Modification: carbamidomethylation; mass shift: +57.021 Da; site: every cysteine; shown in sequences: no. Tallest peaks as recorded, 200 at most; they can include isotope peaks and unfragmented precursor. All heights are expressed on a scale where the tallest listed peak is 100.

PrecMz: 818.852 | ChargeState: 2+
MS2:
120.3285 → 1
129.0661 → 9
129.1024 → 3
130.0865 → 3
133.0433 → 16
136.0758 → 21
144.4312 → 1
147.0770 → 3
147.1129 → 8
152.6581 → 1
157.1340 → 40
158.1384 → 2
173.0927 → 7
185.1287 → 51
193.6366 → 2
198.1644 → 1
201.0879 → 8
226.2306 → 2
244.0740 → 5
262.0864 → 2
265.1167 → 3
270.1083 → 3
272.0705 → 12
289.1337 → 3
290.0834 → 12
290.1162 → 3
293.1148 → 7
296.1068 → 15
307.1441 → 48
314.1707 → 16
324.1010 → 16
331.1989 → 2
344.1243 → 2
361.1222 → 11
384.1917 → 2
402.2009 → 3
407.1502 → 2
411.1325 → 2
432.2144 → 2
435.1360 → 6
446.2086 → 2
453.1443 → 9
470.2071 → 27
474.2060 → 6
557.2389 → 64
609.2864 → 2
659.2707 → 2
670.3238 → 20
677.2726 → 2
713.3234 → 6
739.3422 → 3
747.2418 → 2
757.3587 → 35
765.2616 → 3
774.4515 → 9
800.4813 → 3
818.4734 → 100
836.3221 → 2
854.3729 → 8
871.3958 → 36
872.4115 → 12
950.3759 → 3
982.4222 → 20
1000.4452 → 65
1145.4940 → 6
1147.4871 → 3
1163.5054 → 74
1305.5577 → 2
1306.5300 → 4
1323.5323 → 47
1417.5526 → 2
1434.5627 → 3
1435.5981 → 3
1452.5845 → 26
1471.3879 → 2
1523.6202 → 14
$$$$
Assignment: LAECYENSLSYCK
Posterior probability: 99%
Other contenders: none close
Elemental formula: C69H105N17O25S2
Backbone bonds with an ion: 12 of 12
Source protein: Uncharacterized protein LOC113505106 (LOC113505106, A0A7E5WT14)
Protein positions: 197-209
Organism: Trichoplusia ni
Measured neutral mass: 1635.689 Da
Residues whose order the peaks leave open: none
Identified fragments: 129.1024: y1-18, 130.0865: y1-17, 133.0433: imm. C(cam), 136.0758: imm. Y, 147.1129: y1, 157.1340: a2, 158.1384: a2 iso1, 173.0927: internal-AE-28, 185.1287: b2, 201.0879: internal-AE, 262.0864: internal-EC-28, 265.1167: internal-YE-28, 272.0705: internal-EC-18, 289.1337: y2-18, 290.0834: internal-EC, 290.1162: y2-17, 293.1148: internal-YE, 296.1068: internal-CY-28, 307.1441: y2, 314.1707: b3, 324.1010: internal-CY, 402.2009: internal-NSLS, 411.1325: internal-SYC, 435.1360: internal-ECY-18, 446.2086: a4, 453.1443: internal-ECY, 470.2071: y3, 474.2060: b4, 557.2389: y4, 670.3238: y5, 739.3422: y6-18, 757.3587: y6, 854.3729: y7-17, 871.3958: y7, 982.4222: y8-18, 1000.4452: y8, 1145.4940: y9-18, 1163.5054: y9, 1306.5300: y10-17, 1323.5323: y10, 1434.5627: y11-18, 1452.5845: y11, 1523.6202: y12

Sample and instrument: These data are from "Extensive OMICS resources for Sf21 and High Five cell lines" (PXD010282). Organisms in this study: Spodoptera frugiperda and Trichoplusia ni. Sample conditions: strain: High Five; material: cells; extract: tryptic peptides, high pH reversed-phase prefractionated; method: MaxQuant Andromeda peak list, HCD FTMS. The digestion used trypsin. The software merged each recognised isotope cluster into one peak at charge 1.